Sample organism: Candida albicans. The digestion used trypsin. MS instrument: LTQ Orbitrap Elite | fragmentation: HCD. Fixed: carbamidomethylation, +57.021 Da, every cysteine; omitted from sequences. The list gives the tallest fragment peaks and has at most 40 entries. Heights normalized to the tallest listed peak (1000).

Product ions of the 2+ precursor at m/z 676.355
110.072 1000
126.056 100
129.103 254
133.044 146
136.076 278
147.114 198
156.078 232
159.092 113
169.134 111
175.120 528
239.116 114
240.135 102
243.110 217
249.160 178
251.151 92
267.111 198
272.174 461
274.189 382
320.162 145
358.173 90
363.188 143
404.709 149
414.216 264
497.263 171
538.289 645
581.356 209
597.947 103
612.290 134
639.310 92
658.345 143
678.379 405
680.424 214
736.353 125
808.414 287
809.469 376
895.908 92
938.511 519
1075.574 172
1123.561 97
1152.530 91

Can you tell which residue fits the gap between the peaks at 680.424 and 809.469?
For a gap of 129.045, the match is glutamate (E), with residue mass 129.043.

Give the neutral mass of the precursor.
Neutral mass = 2 × (m/z − 1.00728) = 1350.695 Da.

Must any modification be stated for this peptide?
No modification to report.

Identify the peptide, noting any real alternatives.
{"YLHEEVGIVHR": "90%"}

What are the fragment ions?
110.072 is immonium H, 136.076 is immonium Y, 175.120 is y1, 239.116 is int. HE-CO, 249.160 is a2, 251.151 is int. LH, 267.111 is int. HE, 414.216 is b3, 538.289 is y9^2, 581.356 is y5, 680.424 is y6, 809.469 is y7, 938.511 is y8, 1075.574 is y9

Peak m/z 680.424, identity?
m/z 680.424 is due to y6, that is, the last 6 residues (VGIVHR), charge 1+.

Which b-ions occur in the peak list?
b3.